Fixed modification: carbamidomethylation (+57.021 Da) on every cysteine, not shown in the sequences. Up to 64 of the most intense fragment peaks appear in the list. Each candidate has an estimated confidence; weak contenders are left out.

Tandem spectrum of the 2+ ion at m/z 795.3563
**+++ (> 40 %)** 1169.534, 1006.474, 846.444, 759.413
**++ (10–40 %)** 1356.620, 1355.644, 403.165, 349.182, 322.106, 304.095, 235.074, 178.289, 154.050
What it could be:
1. SM(+15.99)SVYCSPAK(+114.04)SSR [99%]
Modifications: oxidation on M2 and a diglycine remnant of ubiquitin on K10
Monoisotopic mass: 1588.6974 Da
Bonds covered: 7 of 12
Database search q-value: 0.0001
From protein: Sarcoplasmic/endoplasmic reticulum calcium ATPase 1 (Atp2a1, Q8R429)
Residues: 493-505
Species: Mus musculus
Precursor neutral mass: 1588.698 Da
Fragment annotation: y9 = 1169.534, y8 = 1006.474, y7 = 846.444, y6 = 759.413, y11 = 1355.644, b2 = 235.074, b3-H2O = 304.095, b4-H2O = 403.165, b3 = 322.106, y3 = 349.182

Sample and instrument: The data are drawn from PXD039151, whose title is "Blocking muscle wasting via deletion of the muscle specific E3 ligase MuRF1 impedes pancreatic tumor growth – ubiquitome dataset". The sample analysed here came from Mus musculus. Experimental condition: material: tibialis anterior muscle (pooled); extract: diGly (K-ε-GG) ubiquitin remnant peptide enrichment. Proteolytic enzyme: trypsin. For these measurements the instrument was Orbitrap Fusion Lumos and fragmentation was done by HCD.